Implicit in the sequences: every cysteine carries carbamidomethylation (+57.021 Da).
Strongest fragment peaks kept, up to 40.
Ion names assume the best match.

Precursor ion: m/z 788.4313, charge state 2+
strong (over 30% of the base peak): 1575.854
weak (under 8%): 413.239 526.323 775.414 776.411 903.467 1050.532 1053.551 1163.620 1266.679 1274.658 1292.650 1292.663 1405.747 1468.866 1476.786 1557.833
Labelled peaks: y(5) (775.414), y(6) +Q (903.467), y(7) +F (1050.532), y(8) +I (1163.620), y(9) +E (1292.663), y(10) +L (1405.747), y(11) +A (1476.786), b(4) (413.239), b(5) +I (526.323), b(10) (1266.679), y(9)-H2O (1274.658), prec (1575.854)
Rank 1: VALEIFQHNK(hib)YK (0.85); or something else (0.15)
Modifications: hydroxyisobutyrylation on K10
Chemical formula: C74H114N18O20
Theoretical neutral mass: 1574.8457 Da
Mass error: +1.5 ppm
Intensity explained: 94%
Bonds covered: 8 of 11
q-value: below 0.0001
From protein: Large ribosomal subunit protein mL39 (Mrpl39, Q9JKF7)
Location: 222-233
Species: Mus musculus
Precursor neutral mass: 1574.848 Da
Order not shown by the fragments: H8-K10, Y11-K12

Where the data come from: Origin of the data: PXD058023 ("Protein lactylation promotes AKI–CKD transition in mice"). The sample comes from Mus musculus. enzyme=trypsin. Source instrument: timsTOF Pro. Peaks come from MaxQuant's processed lists, in which most multiply charged fragments are given as 1+.